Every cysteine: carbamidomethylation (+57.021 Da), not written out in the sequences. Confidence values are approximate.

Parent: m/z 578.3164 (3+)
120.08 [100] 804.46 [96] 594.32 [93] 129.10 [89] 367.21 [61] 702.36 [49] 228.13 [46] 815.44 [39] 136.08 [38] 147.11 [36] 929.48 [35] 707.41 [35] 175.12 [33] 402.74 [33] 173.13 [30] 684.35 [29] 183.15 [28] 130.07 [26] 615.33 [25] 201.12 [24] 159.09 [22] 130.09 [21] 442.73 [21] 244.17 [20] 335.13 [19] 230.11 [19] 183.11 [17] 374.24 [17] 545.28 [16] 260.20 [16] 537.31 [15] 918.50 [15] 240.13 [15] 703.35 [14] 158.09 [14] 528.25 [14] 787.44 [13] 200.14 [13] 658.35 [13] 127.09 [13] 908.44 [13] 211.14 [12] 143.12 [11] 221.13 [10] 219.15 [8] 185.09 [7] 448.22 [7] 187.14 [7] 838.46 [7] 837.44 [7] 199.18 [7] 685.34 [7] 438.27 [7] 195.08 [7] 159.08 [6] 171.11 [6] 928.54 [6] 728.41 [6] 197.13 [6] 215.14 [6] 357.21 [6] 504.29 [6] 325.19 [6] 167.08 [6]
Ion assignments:
147.11 → y1
260.20 → y2
374.24 → y3
537.31 → y4
594.32 → y5
707.41 → y6
804.46 → y7
402.74 → y7^2+
918.50 → y8
615.33 → b5
702.36 → b6
815.44 → b7
929.48 → b8
129.10 → y1-18
130.09 → y1-17
357.21 → y3-17
787.44 → y7-17
240.13 → b2-17
120.08 → b2-18^2+
684.35 → b6-18
143.12 → int LG-28
159.08 → int AS
171.11 → int LG
173.13 → int SI-28
183.11 → int SI-18
183.15 → int PL-28
200.14 → int IN-28
201.12 → int SI
211.14 → int PL
228.13 → int IN
230.11 → int QT
325.19 → int INP
335.13 → int GYN
438.27 → int INPL
448.22 → int LGYN
545.28 → int PLGYN
136.08 → immonium Y
159.09 → immonium W
Hits:
1. KQTWASINPLGYNLK | 99%
Modifications: none
Formula: C80H125N21O22
Calculated monoisotopic mass: 1731.9308 Da
Explained intensity: 76%
Cleavages seen: 10 of 14
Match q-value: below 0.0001
Measured neutral mass: 1731.927 Da
Residues whose order the peaks leave open: K1-A5

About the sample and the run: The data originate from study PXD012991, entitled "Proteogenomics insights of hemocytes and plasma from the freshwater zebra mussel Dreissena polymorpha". The sample was sourced from Dreissena polymorpha. The digest was prepared with trypsin. The instrument used was Q Exactive.